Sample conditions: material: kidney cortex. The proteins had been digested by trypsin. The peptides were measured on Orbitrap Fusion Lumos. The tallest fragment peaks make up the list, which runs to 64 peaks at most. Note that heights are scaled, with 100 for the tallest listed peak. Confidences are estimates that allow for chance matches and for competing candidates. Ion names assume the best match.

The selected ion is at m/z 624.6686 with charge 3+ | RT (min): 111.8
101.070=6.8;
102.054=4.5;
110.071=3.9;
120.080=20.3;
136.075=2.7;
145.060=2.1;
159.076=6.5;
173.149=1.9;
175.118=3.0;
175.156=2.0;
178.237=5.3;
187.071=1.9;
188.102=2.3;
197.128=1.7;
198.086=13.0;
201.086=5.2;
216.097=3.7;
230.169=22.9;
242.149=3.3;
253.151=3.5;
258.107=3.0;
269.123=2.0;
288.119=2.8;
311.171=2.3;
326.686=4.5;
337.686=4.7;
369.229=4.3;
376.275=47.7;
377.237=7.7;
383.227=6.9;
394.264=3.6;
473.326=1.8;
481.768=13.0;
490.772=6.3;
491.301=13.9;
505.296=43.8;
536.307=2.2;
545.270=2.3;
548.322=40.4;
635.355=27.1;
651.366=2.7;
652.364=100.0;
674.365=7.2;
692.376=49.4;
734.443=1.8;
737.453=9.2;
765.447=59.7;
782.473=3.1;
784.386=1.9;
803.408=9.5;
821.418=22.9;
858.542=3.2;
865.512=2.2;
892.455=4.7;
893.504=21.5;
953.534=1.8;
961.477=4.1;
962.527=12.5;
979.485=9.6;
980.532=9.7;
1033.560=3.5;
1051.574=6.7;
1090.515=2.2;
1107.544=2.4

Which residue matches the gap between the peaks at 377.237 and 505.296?
The gap equals 128.059 and corresponds to glutamine (Q), which has a residue mass of 128.059.

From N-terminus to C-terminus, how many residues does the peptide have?
A total of 13 residues.

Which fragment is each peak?
| m/z | ion |
|---|---|
| 101.070 | imm. Q |
| 102.054 | imm. E |
| 120.080 | imm. F |
| 145.060 | int(GS) |
| 159.076 | int(SA) |
| 187.071 | int(EG) |
| 188.102 | int(QS-CO) |
| 198.086 | int(QS-H2O) |
| 201.086 | int(AE) |
| 216.097 | int(QS) |
| 230.169 | whole tag |
| 242.149 | int(IQ) |
| 258.107 | int(AEG) |
| 288.119 | int(SAE) |
| 337.686 | y5-H2O 2+ |
| 376.275 | y1 |
| 377.237 | b1 |
| 491.301 | y2 |
| 505.296 | b2 |
| 545.270 | y9-H2O 2+ |
| 548.322 | y3 |
| 635.355 | y4 |
| 652.364 | b3 |
| 674.365 | y5-H2O |
| 692.376 | y5 |
| 737.453 | a4 |
| 765.447 | b4 |
| 803.408 | y6-H2O |
| 821.418 | y6 |
| 865.512 | a5 |
| 892.455 | y7 |
| 893.504 | b5 |
| 961.477 | y8-H2O |
| 962.527 | b6-H2O |
| 979.485 | y8 |
| 980.532 | b6 |
| 1033.560 | b7-H2O |
| 1051.574 | b7 |
| 1090.515 | y9-NH3 |
| 1107.544 | y9 |

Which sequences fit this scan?
(tmt)-FQFIQSAEGSGDK(tmt)
Match probability: 99%